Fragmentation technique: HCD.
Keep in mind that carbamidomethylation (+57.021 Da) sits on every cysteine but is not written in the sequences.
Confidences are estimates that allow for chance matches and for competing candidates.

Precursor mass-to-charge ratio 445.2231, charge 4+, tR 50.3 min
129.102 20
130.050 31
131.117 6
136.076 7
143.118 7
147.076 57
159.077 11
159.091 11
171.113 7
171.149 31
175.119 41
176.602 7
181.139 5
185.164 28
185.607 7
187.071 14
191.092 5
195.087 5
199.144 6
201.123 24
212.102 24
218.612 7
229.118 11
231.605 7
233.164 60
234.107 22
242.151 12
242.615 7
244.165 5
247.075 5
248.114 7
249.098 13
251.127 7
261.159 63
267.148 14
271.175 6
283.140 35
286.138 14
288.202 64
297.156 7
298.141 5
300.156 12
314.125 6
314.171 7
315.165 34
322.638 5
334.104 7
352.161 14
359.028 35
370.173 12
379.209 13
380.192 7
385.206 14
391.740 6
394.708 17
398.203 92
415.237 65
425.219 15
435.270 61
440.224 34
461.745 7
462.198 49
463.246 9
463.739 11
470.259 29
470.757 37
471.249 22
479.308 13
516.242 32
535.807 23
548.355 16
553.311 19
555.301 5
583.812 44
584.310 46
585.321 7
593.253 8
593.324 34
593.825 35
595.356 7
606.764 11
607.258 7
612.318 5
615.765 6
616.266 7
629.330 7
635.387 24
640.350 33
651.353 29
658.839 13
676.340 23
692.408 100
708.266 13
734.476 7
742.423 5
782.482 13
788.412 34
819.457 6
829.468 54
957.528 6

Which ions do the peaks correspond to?
175.119: y1 +R; 288.202: y2 +L; 435.270: y3 +F; 548.355: y4 +L; 635.387: y5 +S; 692.408: y6 +G; 829.468: y7 +H; 415.237: y7^2; 957.528: y8 +Q; 535.807: y9^2 +L; 593.324: y10^2 +D; 658.839: y11^2 +M; 315.165: b3 +KGE; 462.198: b4 +M(ox); 231.605: b4^2; 708.266: b6 +MD; 615.765: b11^2; 271.175: y2-17; 470.259: y8-18^2; 470.757: y8-17^2; 584.310: y10-18^2; 297.156: b3-18; 298.141: b3-17; 398.203: b4-64; 606.764: b11-18^2; 607.258: b11-17^2; 334.104: int. GEM(ox); 379.209: int. LQH; 593.825: y10^2 13C; 616.266: b11^2 13C

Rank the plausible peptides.
- KGEM(ox)MDLQHGSLFLR (98%)

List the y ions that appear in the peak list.
y1, y2, y3, y4, y5, y6, y7, y8, y9, y10 and y11.